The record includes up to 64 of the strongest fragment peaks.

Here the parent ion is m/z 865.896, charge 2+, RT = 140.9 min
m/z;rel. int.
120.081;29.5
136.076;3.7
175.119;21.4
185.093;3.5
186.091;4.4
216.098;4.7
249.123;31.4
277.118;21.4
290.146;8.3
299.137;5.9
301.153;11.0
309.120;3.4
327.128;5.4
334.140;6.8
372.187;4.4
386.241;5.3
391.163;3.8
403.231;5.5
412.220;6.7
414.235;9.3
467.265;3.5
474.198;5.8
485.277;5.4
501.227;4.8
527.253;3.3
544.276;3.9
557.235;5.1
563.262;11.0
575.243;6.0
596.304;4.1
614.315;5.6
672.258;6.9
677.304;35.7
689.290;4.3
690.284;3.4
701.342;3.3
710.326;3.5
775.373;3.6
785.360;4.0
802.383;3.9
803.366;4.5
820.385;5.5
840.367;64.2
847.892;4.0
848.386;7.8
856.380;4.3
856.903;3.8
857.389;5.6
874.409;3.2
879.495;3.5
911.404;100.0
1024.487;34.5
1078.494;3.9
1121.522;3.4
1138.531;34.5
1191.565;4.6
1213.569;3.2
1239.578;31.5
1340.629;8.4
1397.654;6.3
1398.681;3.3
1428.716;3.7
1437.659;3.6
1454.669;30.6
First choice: FEGGTTNLSFNC[Carbamidomethyl]LDR
Match confidence: very strong, 99%
Monoisotopic mass: 1729.7730 Da | Explained intensity: 65% | Cleavages seen: 12 of 14 | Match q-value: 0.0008 | Specificity: one end was not made by the enzyme | Order not shown by the fragments: F1-E2, S9-F10
Fragment assignments:
120.081: immonium F
175.119: y1
216.098: internal TN
249.123: a2
277.118: b2
290.146: y2
334.140: b3
391.163: b4
403.231: y3
474.198: b5-H2O
563.262: y4
575.243: b6-H2O
677.304: y5
689.290: b7-H2O
803.366: b8-NH3
820.385: b8
857.389: precursor-NH3++
911.404: y7
1024.487: y8
1138.531: y9
1239.578: y10
1340.629: y11
1397.654: y12
1454.669: y13

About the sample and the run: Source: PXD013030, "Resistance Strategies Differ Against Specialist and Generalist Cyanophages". Recorded for this sample: organism: Synechococcus; treatment: cyanophage infection. Protease: trypsin. Measured on Q Exactive (HCD).